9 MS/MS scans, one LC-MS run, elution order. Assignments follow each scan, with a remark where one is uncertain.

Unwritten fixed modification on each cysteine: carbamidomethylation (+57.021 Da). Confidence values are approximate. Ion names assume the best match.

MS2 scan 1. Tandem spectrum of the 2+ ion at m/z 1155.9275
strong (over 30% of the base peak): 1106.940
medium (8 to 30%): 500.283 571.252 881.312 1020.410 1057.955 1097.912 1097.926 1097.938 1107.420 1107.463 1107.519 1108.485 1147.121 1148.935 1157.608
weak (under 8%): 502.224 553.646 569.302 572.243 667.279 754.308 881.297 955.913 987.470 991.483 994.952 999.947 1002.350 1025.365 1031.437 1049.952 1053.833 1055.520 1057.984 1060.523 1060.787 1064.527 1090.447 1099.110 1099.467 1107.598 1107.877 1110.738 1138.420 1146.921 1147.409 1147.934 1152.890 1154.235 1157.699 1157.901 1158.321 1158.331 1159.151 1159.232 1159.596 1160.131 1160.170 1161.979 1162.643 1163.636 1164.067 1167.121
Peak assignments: 500.283 [y4], 502.224 [b5], 569.302 [y5-98], 571.252 [b6-98], 667.279 [y5], 754.308 [y6], 881.297 [b8], 1106.940 [p-98^2+], 1146.921 [p-18^2+], 1147.409 [p-17^2+]
First choice: GQSQTS[Phospho]PDHRS[Phospho]DTSS[Phospho]PEVR
Conf.: 0.40
Next best: GQSQTS[Phospho]PDHRSDTS[Phospho]S[Phospho]PEVR 0.20; GQSQTS[Phospho]PDHRSDT[Phospho]SS[Phospho]PEVR 0.15
The doubt is over which residue is modified.

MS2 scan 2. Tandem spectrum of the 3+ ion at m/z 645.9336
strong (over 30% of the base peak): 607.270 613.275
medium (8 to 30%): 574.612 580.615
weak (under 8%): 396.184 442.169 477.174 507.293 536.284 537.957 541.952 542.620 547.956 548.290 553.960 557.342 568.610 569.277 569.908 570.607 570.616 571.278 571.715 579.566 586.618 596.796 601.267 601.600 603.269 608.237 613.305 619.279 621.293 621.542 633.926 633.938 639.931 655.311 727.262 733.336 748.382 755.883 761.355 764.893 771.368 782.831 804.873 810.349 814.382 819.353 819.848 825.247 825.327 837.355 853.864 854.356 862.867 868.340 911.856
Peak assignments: 442.169 [y3], 477.174 [y7^2+], 507.293 [b10-98^2+], 557.342 [b5], 608.237 [y15^3+], 613.275 [p-98^3+], 639.931 [p-18^3+], 655.311 [b12-98^2+], 727.262 [y6-98], 819.353 [y14-98^2+], 819.848 [y14-98^2+ iso1], 825.247 [y6], 862.867 [y15-98^2+], 868.340 [y14^2+], 911.856 [y15^2+]
First choice: LSSLRAS[Phospho]TSKS[Phospho]ESS[Phospho]QK
Conf.: 0.25
Next best: LSSLRASTS[Phospho]KS[Phospho]ESS[Phospho]QK 0.10; LSSLRAS[Phospho]TSKSES[Phospho]S[Phospho]QK 0.10; LSSLRAS[Phospho]TSKS[Phospho]ES[Phospho]SQK 0.10
The doubt is over which residue is modified.

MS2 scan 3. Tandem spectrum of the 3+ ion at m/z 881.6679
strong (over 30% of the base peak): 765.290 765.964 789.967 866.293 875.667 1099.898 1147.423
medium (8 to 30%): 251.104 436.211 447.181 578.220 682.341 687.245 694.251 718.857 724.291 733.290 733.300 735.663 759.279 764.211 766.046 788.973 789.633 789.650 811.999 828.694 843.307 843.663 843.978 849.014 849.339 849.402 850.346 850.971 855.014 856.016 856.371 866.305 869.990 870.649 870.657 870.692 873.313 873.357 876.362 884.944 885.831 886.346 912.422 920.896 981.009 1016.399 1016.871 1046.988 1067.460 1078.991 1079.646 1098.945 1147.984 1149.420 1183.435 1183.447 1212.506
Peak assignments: 251.104 [a2], 436.211 [y4], 447.181 [b4], 578.220 [b9^2+], 694.251 [y10^2+], 849.014 [p-98^3+], 866.293 [y12^2+], 873.313 [y7], 875.667 [p-18^3+], 885.831 [b13^2+], 912.422 [b8], 1147.423 [y17^2+]
First choice: DYAPPPRDY[Phospho]TY[Phospho]RDY[Phospho]GHSSSR
Conf.: 0.60

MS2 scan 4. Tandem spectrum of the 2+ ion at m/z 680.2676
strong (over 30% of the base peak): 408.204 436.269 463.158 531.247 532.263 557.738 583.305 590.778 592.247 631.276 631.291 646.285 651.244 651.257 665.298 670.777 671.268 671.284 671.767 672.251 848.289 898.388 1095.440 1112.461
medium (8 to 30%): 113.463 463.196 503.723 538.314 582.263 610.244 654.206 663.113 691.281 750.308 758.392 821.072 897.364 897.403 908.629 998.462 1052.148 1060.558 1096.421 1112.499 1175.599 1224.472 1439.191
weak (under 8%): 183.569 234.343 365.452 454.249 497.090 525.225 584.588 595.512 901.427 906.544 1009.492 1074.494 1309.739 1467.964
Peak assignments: 408.204 [y4], 463.158 [b4], 631.276 [p-98^2+], 651.244 [y5], 671.268 [p-18^2+], 671.767 [p-17^2+], 691.281 [b6-18], 750.308 [y6], 897.364 [y7], 1095.440 [y9-17], 1112.461 [y9]
First choice: SCNTFVY[Phospho]SSSK
Conf.: 0.99

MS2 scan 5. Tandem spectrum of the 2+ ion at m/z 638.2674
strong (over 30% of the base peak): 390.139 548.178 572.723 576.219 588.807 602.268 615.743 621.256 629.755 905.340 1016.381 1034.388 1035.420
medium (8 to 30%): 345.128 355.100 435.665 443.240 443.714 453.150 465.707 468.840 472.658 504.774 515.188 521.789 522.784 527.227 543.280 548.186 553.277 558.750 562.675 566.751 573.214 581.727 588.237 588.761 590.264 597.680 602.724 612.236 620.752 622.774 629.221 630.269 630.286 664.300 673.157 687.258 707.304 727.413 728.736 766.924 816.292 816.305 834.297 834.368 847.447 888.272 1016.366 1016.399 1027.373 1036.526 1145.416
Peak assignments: 390.139 [y2], 572.723 [y8-18^2+], 573.214 [y8-17^2+], 576.219 [y3], 581.727 [y8^2+], 629.755 [p-17^2+], 687.258 [y4-18], 816.292 [y5-18], 834.297 [y5], 905.340 [y6], 1016.381 [y7-18], 1034.388 [y7], 1145.416 [y8-17]
First choice: LQEAEEWY[Phospho]K
Conf.: 0.99

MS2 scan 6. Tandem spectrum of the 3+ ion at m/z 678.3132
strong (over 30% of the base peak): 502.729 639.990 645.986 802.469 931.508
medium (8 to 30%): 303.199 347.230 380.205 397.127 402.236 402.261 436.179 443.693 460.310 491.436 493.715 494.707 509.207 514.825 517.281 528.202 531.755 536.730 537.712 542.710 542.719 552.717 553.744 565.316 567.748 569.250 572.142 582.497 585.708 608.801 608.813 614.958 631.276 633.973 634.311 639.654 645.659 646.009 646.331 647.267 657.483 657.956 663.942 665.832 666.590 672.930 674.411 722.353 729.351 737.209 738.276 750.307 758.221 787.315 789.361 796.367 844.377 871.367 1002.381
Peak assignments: 347.230 [y3], 460.310 [y4], 502.729 [b10-98^2+], 542.710 [b10-18^2+], 608.801 [y11-98^2+], 631.276 [b12-98^2+], 645.659 [p-98^3+], 665.832 [y12-98^2+], 674.411 [y6], 787.315 [b14^2+], 802.469 [y7], 931.508 [y8]
First choice: AAHVPENS[Phospho]DTEQDVLTVK
Conf.: 0.80
Next best: AAHVPENSDT[Phospho]EQDVLTVK 0.10
The doubt is over which residue is modified.

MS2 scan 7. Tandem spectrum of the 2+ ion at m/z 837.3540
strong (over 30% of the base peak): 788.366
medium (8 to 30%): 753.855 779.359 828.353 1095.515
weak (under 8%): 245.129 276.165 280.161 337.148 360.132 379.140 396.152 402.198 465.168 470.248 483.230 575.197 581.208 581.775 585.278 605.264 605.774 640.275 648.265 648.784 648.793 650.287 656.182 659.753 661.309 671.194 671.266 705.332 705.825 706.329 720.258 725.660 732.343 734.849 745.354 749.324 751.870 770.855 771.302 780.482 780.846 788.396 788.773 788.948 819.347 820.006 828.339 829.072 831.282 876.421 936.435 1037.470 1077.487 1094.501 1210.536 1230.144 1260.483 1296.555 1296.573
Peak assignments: 276.165 [y2], 280.161 [b3-98], 360.132 [b3-18], 465.168 [b4], 470.248 [y4], 585.278 [y5], 605.264 [y11^2+], 640.275 [y12-17^2+], 648.784 [y12^2+], 705.332 [y13^2+], 720.258 [b7-18], 732.343 [y6], 753.855 [y14^2+], 788.366 [p-98^2+], 828.353 [p-18^2+], 936.435 [y8], 1037.470 [y9], 1077.487 [y10-17], 1094.501 [y10], 1296.555 [y12]
First choice: S[Phospho]PISN[Deamidated]GTFGFDGHTR
Conf.: 0.90

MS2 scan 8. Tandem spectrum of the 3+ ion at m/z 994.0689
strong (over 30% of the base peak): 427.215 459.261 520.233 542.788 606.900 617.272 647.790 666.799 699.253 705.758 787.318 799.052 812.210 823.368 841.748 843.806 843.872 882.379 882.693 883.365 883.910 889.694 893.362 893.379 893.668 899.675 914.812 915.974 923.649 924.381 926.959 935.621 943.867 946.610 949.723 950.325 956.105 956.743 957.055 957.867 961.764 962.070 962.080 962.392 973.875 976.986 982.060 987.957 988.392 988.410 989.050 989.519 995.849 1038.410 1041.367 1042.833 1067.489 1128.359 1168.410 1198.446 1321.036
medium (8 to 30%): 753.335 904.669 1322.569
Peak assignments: nothing assigned
First choice: not identified

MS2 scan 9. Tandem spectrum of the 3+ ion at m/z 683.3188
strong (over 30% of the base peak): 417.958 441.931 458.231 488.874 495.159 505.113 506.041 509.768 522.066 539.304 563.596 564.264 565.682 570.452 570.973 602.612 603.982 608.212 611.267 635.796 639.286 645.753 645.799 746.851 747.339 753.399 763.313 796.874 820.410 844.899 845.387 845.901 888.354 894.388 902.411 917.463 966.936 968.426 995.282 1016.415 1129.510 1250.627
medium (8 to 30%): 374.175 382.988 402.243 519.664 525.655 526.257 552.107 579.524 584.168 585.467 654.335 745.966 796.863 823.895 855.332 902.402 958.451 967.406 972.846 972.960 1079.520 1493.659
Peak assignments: 402.243 [y3], 539.304 [y4], 563.596 [y13^3+], 654.335 [y5], 753.399 [y6], 844.899 [y13^2+], 902.411 [y14^2+], 966.936 [y15^2+], 967.406 [b8], 1079.520 [y8]
First choice: IEDPVY[Phospho]GIYYVDHINR with an M+2 precursor
Conf.: 0.85

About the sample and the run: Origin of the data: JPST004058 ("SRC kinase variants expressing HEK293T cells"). organism=Homo sapiens. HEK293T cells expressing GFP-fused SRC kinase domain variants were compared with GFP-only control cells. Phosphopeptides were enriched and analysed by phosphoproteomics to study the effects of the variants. Sample conditions: strain: HEK293T; material: cell lysate; extract: TiO2 phosphopeptide enrichment. Digestion enzyme: trypsin.